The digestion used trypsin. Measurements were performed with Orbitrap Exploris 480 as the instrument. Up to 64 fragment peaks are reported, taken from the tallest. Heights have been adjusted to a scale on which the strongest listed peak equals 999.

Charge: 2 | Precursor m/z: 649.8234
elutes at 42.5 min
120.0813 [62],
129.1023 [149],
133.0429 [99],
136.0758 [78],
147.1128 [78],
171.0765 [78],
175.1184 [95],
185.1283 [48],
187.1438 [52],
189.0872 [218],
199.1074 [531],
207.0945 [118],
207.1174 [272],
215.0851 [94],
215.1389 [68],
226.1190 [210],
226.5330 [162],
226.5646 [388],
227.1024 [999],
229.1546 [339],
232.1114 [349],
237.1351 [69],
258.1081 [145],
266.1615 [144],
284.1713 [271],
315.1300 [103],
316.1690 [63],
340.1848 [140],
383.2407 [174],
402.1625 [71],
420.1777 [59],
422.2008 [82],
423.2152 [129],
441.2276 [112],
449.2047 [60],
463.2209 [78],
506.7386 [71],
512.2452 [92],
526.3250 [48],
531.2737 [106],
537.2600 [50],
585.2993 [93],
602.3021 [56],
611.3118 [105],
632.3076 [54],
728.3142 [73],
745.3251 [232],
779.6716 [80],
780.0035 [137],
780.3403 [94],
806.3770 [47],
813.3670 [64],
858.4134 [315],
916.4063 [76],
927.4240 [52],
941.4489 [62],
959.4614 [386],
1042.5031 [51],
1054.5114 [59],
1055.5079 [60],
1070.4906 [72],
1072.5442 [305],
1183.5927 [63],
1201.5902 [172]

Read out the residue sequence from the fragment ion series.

The precursor at m/z 649.8234, charge 2+, has a neutral mass of 1297.632 Da.

y ions read from the C-terminal end; the starting point is water plus a proton (19.018):
y1 147.1128: +128.0950 = K
y2 284.1713: +137.0585 = H
y3 383.2407: +99.0694 = V
y5 585.2993: +202.0586 = a gap that could be A + M, or D + S
y6 745.3251: +160.0258 = C(+57.02)
y7 858.4134: +113.0883 = L/I
y8 959.4614: +101.0480 = T
y9 1072.5442: +113.0828 = L/I
y10 1201.5902: +129.0460 = E
Last y -> MH+ (whole peptide): 97.05 = P

b ladder, starting at 1.007 for a proton, read from the N-terminus:
b2 227.1024: +226.0951 = a gap that could be E + P
b3 340.1848: +113.0824 = L/I
b? 916.4063: +576.2215 = an unassigned stretch
Subtracting water and the last b ion from MH+: 364.22 = an unassigned stretch

Partial sequence: PELTLC[+57.0215][202.0586]VHK. L is written for L/I.

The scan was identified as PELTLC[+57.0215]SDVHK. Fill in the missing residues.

202.0586: SD, 202.059 by calculation
Its calculated mass is 1297.634 Da, and the precursor gives 1297.632.

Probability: 99%
Matched peaks: {"y1-H2O": 129.10, "Imm-C(cam)": 133.04, "y1": 147.11, "internal-LT-CO": 187.14, "a2": 199.11, "internal-LT": 215.14, "b2": 227.10, "internal-VH": 237.14, "y2-H2O": 266.16, "y2": 284.17, "b3": 340.18, "y3": 383.24, "y5": 585.30, "y6": 745.33, "y7": 858.41, "b8": 916.41, "y8-H2O": 941.45, "y8": 959.46, "y9-NH3": 1055.51, "y9": 1072.54, "y10": 1201.59}